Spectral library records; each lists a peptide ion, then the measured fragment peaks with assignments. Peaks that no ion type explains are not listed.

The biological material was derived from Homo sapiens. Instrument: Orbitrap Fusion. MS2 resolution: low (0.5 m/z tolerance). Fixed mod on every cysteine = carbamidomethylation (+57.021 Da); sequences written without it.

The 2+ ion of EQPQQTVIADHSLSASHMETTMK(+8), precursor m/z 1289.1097
m/z 257.97 (101) b2,
m/z 455.16 (148) a4,
m/z 488.19 (196) y4,
m/z 617.34 (123) y5,
m/z 694.25 (99) b6-H2O,
m/z 748.37 (127) y6,
m/z 793.30 (90) b7-H2O,
m/z 885.39 (104) y7,
m/z 907.38 (79) b8-NH3,
m/z 972.41 (128) y8,
m/z 1130.43 (169) y10,
m/z 1160.75 (999) y21++,
m/z 1280.24 (430) p-H2O++,
m/z 1330.52 (168) y12,
m/z 1331.47 (164) y12 13C,
m/z 1467.58 (227) y13,
m/z 1468.58 (182) y13 13C,
m/z 1582.53 (93) y14,
m/z 1653.61 (226) y15,
m/z 1654.59 (212) y15 13C,
m/z 1766.63 (141) y16,
m/z 1767.66 (171) y16 13C
Assignment confidence: 99%

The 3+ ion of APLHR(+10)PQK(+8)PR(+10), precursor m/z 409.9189
m/z 141.10 (97) a2,
m/z 169.06 (47) b2,
m/z 185.05 (64) y1,
m/z 386.52 (82) y9+++,
m/z 405.25 (84) y6++,
m/z 418.30 (28) y3,
m/z 464.88 (83) b8-H2O++ or y7-H2O++,
m/z 473.79 (999) y7++ or b8++,
m/z 530.48 (699) y8++,
m/z 578.95 (244) y9++,
m/z 643.36 (268) y5,
m/z 644.37 (65) y5 13C
Assignment confidence: 99%